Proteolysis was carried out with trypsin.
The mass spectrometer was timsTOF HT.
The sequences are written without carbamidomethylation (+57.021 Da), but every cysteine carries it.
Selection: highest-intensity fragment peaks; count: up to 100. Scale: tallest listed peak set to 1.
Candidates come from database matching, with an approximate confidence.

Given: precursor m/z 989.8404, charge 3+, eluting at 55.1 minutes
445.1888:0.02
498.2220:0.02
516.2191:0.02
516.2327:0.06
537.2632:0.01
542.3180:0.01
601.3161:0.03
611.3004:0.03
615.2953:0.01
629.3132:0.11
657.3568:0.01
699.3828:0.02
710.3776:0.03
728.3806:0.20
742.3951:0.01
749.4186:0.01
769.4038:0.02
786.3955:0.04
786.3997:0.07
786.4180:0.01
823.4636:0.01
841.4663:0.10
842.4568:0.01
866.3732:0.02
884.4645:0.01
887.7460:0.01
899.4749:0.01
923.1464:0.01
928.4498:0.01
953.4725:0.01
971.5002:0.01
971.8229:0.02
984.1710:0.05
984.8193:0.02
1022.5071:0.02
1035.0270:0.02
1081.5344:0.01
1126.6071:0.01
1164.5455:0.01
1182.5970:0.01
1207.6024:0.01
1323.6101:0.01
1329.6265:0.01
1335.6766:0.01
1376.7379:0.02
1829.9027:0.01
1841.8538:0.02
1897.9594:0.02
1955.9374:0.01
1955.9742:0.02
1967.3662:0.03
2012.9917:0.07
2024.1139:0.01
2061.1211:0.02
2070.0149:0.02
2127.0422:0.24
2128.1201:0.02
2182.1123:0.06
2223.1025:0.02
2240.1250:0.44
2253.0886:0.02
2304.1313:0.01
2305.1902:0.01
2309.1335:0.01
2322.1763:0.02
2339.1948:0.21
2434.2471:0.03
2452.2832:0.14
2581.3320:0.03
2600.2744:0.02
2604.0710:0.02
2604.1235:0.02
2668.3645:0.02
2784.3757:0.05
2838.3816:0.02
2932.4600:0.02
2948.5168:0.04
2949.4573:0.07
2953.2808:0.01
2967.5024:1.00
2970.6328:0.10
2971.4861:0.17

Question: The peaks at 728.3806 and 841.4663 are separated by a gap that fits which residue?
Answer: The spacing comes out at 113.0857. That corresponds to leucine or isoleucine (L/I), residue mass 113.0841.

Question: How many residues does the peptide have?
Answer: It contains 27 residues.

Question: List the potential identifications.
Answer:
1) LADSELVLNDDGSVYHLNLLPEDIANK - 0.98

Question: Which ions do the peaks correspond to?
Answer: p 2967.5024 | y20 2240.1250 | y19 2127.0422 | y21 2339.1948 | b7 728.3806 | y22 2452.2832 | b6 629.3132 | b8 841.4663 | y7 786.3997 | y18 2012.9917 | b5 516.2327 | b20 2182.1123 | p-NH3+++ 984.1710 | b7-H2O 710.3776 | b6-H2O 611.3004 | y22-H2O 2434.2471 | y23 2581.3320 | a6 601.3161 | b5-H2O 498.2220 | y17 1897.9594 | y24 2668.3645 | y12 1376.7379 | b19++ 1035.0270 | y20-NH3 2223.1025 | y21-NH3 2322.1763 | b8-H2O 823.4636 | y10 1126.6071 | y8 899.4749 | b13 1329.6265 | b18 1955.9374

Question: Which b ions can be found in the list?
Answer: b5, b6, b7, b8, b13, b18, b19 and b20.